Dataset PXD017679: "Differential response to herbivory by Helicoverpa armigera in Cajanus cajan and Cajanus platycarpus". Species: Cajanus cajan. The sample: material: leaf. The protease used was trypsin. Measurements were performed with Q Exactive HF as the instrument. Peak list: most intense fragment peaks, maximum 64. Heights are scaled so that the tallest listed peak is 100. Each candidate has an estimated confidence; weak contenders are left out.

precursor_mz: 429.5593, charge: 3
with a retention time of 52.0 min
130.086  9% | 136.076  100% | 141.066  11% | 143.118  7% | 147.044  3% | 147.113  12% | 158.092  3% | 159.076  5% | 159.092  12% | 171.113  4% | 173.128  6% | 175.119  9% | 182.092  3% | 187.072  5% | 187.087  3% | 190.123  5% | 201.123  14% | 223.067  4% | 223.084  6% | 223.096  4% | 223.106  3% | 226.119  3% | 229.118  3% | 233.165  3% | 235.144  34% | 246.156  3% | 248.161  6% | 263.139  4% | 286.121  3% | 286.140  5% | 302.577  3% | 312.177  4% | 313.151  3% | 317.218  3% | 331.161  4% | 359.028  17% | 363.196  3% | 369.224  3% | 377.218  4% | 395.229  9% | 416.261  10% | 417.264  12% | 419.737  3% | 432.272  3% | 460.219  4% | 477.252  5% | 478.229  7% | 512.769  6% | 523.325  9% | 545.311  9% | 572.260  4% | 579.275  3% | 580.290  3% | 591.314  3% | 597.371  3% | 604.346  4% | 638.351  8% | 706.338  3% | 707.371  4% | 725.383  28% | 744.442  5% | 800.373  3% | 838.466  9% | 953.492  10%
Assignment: YVADLSDKFTK
Chance of being right: 0.99
Other contenders: nothing close
PTMs: none
Chemical formula: C59H91N13O19
Calculated mass: 1285.6554 Da
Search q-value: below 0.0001
Protein's organism: Cajanus cajan
Interpreted peaks:
130.086  9% <y1-NH3> | 136.076  100% <Y immonium> | 141.066  11% <?> | 143.118  7% <int. VA-CO> | 147.044  3% <?> | 147.113  12% <y1> | 158.092  3% <?> | 159.076  5% <int. AD-CO> | 159.092  12% <?> | 171.113  4% <int. VA> | 173.128  6% <int. LS-CO> | 175.119  9% <?> | 182.092  3% <?> | 187.072  5% <int. AD> | 187.087  3% <?> | 190.123  5% <?> | 201.123  14% <int. LS> | 223.067  4% <?> | 223.084  6% <?> | 223.096  4% <?> | 223.106  3% <?> | 226.119  3% <?> | 229.118  3% <int. DL> | 233.165  3% <?> | 235.144  34% <a2> | 246.156  3% <?> | 248.161  6% <y2> | 263.139  4% <b2> | 286.121  3% <?> | 286.140  5% <int. VAD> | 302.577  3% <?> | 312.177  4% <?> | 313.151  3% <int. SDK-H2O> | 317.218  3% <?> | 331.161  4% <int. SDK> | 359.028  17% <?> | 363.196  3% <y6 2+> | 369.224  3% <?> | 377.218  4% <y3-H2O> | 395.229  9% <y3> | 416.261  10% <?> | 417.264  12% <?> | 419.737  3% <y7 2+> | 432.272  3% <?> | 460.219  4% <?> | 477.252  5% <y8 2+> | 478.229  7% <int. SDKF> | 512.769  6% <y9 2+> | 523.325  9% <y4> | 545.311  9% <?> | 572.260  4% <?> | 579.275  3% <?> | 580.290  3% <?> | 591.314  3% <?> | 597.371  3% <?> | 604.346  4% <?> | 638.351  8% <y5> | 706.338  3% <?> | 707.371  4% <y6-H2O> | 725.383  28% <y6> | 744.442  5% <?> | 800.373  3% <?> | 838.466  9% <y7> | 953.492  10% <y8>